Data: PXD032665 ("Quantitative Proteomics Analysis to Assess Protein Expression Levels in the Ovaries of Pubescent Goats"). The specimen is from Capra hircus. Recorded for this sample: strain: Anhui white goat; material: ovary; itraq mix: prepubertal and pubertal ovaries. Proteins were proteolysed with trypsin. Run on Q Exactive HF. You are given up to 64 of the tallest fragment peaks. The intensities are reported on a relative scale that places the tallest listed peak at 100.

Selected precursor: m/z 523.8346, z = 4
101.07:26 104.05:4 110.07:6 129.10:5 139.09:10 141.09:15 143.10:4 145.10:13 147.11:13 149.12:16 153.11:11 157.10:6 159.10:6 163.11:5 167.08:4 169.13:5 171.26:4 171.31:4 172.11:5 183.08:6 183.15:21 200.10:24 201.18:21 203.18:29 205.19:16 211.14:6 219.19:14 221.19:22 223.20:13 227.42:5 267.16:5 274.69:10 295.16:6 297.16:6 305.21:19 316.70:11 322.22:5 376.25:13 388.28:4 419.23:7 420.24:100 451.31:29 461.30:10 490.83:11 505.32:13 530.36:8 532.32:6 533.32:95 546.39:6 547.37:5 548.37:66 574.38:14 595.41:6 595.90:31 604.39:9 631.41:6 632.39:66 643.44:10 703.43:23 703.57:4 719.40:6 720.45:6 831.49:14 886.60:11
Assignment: [iTRAQ8plex]-DLVAQAPLK[iTRAQ8plex]PK[iTRAQ8plex] 99%
Molecular formula: C75[13C]21H166N23[15N]3O24; Calculated mass: 2091.3184 Da; Matched intensity: 60%; Backbone bonds with an ion: 9 of 10; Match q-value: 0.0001; Precursor neutral mass: 2091.309 Da
Labelled peaks:
- 451.31: y1
- 548.37: y2
- 274.69: y2 2+
- 490.83: y3 2+
- 595.90: y5 2+
- 631.41: y6 2+
- 420.24: b1
- 533.32: b2
- 632.39: b3
- 703.43: b4
- 831.49: b5
- 530.36: y2-H2O
- 505.32: a2
- 604.39: a3
- 183.15: internal PL-CO
- 200.10: internal AQ
- 211.14: internal PL
- 643.44: internal PLK[iTRAQ8plex]
- 101.07: immonium Q
- 305.21: tag ion